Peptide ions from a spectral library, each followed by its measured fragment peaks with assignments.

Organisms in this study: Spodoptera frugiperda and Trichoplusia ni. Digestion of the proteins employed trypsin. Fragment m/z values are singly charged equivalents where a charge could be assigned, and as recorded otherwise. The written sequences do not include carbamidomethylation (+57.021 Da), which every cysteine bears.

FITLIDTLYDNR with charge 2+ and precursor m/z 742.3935
Mz 110.071 Int 7
Mz 120.081 Int 44 = imm(F)
Mz 129.102 Int 9
Mz 130.086 Int 6
Mz 131.118 Int 24
Mz 136.076 Int 10 = imm(Y)
Mz 147.113 Int 11
Mz 169.134 Int 6
Mz 175.119 Int 14 = y1
Mz 183.149 Int 6
Mz 187.144 Int 26 = int(IT-CO)
Mz 197.129 Int 10 = int(IT-H2O)
Mz 211.144 Int 5
Mz 215.139 Int 27 = int(IT)
Mz 225.123 Int 16
Mz 227.102 Int 9
Mz 233.165 Int 43 = a2
Mz 242.150 Int 34
Mz 248.161 Int 6
Mz 261.160 Int 24 = b2
Mz 289.162 Int 37 = y2
Mz 308.197 Int 9
Mz 326.170 Int 7
Mz 343.233 Int 12
Mz 344.197 Int 23 = b3-H2O
Mz 362.207 Int 16 = b3
Mz 364.150 Int 6
Mz 427.255 Int 10
Mz 458.296 Int 12
Mz 537.339 Int 8
Mz 555.350 Int 100
Mz 567.252 Int 7 = y4
Mz 668.435 Int 16
Mz 767.508 Int 7
Mz 781.385 Int 24 = y6
Mz 881.478 Int 9
Mz 896.410 Int 31 = y7
Mz 1009.494 Int 24 = y8
Mz 1122.578 Int 10 = y9
Mz 1223.626 Int 26 = y10
P(correct): 0.99

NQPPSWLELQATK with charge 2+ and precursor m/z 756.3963
Mz 110.072 Int 7
Mz 115.051 Int 11
Mz 120.081 Int 10
Mz 129.102 Int 16 = y1-H2O
Mz 130.086 Int 9 = y1-NH3
Mz 132.077 Int 52
Mz 136.076 Int 14
Mz 147.113 Int 17 = y1
Mz 175.119 Int 13
Mz 184.072 Int 7
Mz 201.124 Int 8
Mz 209.056 Int 13
Mz 226.082 Int 28 = b2-NH3
Mz 243.109 Int 26 = b2
Mz 248.161 Int 11 = y2
Mz 263.137 Int 6
Mz 282.144 Int 9 = int(PPS)
Mz 286.121 Int 7
Mz 319.198 Int 9 = y3
Mz 340.160 Int 6 = b3
Mz 348.118 Int 7
Mz 447.258 Int 6 = y4
Mz 468.227 Int 6 = int(PPSW)
Mz 560.341 Int 9 = y5
Mz 569.378 Int 11
Mz 581.309 Int 6 = int(PPSWL)
Mz 613.298 Int 6 = int(PSWLE)
Mz 631.319 Int 13
Mz 689.382 Int 12 = y6
Mz 695.324 Int 6
Mz 710.351 Int 16 = int(PPSWLE)
Mz 802.467 Int 12 = y7
Mz 823.436 Int 9
Mz 951.492 Int 10
Mz 988.547 Int 9 = y8
Mz 1022.534 Int 8
Mz 1075.578 Int 14 = y9
Mz 1172.631 Int 38 = y10
Mz 1251.671 Int 9 = y11-H2O
Mz 1269.684 Int 100 = y11
P(correct): 0.99

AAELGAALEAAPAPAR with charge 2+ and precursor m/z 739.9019
Mz 110.072 Int 19
Mz 115.087 Int 26 = a2
Mz 120.081 Int 20
Mz 129.102 Int 30
Mz 133.043 Int 12
Mz 136.076 Int 14
Mz 143.082 Int 59 = b2
Mz 169.097 Int 21 = int(AP)
Mz 169.133 Int 13
Mz 175.119 Int 40 = y1
Mz 186.087 Int 13
Mz 197.128 Int 26
Mz 242.150 Int 28 = int(LGA)
Mz 263.139 Int 49
Mz 270.142 Int 14
Mz 272.124 Int 58 = b3
Mz 296.196 Int 19
Mz 314.170 Int 13 = int(AEL)
Mz 326.182 Int 23 = y3-NH3
Mz 333.122 Int 32
Mz 343.209 Int 17 = y3
Mz 353.181 Int 14
Mz 424.218 Int 15 = b5-H2O
Mz 442.229 Int 16 = b5
Mz 468.245 Int 12
Mz 511.299 Int 72 = y5
Mz 513.266 Int 12 = b6
Mz 537.341 Int 21
Mz 582.336 Int 38 = y6
Mz 584.303 Int 12 = b7
Mz 653.373 Int 61 = y7
Mz 693.302 Int 77
Mz 782.414 Int 71 = y8
Mz 895.500 Int 68 = y9
Mz 966.538 Int 67 = y10
Mz 1037.577 Int 29 = y11
Mz 1094.597 Int 100 = y12
Mz 1145.508 Int 12
Mz 1207.681 Int 17 = y13
Mz 1478.697 Int 19
P(correct): 0.99

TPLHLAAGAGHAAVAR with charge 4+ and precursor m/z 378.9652
Mz 110.072 Int 86 = imm(H)
Mz 120.081 Int 100
Mz 129.102 Int 11
Mz 136.076 Int 13
Mz 147.113 Int 8
Mz 157.134 Int 8
Mz 158.092 Int 7 = y1-NH3
Mz 171.113 Int 7 = a2
Mz 175.119 Int 38 = y1
Mz 183.149 Int 9
Mz 185.129 Int 7
Mz 185.165 Int 41
Mz 193.097 Int 8
Mz 213.160 Int 8
Mz 215.139 Int 15
Mz 221.128 Int 50
Mz 223.155 Int 13
Mz 249.124 Int 24
Mz 251.150 Int 25
Mz 259.092 Int 9
Mz 277.119 Int 11
Mz 288.203 Int 23
Mz 303.214 Int 46
Mz 345.224 Int 7 = y3
Mz 348.203 Int 15 = int(PLH)
Mz 416.262 Int 21 = y4
Mz 449.251 Int 9 = b4
Mz 487.299 Int 44 = y5
Mz 515.294 Int 45
Mz 546.288 Int 53
Mz 616.342 Int 11
Mz 624.358 Int 27 = y6
Mz 645.357 Int 37
Mz 681.379 Int 24 = y7
Mz 752.417 Int 10 = y8
Mz 809.438 Int 29 = y9
Mz 880.475 Int 30 = y10
Mz 951.510 Int 23 = y11
Mz 1064.597 Int 8 = y12
Mz 1201.657 Int 15 = y13
P(correct): 0.99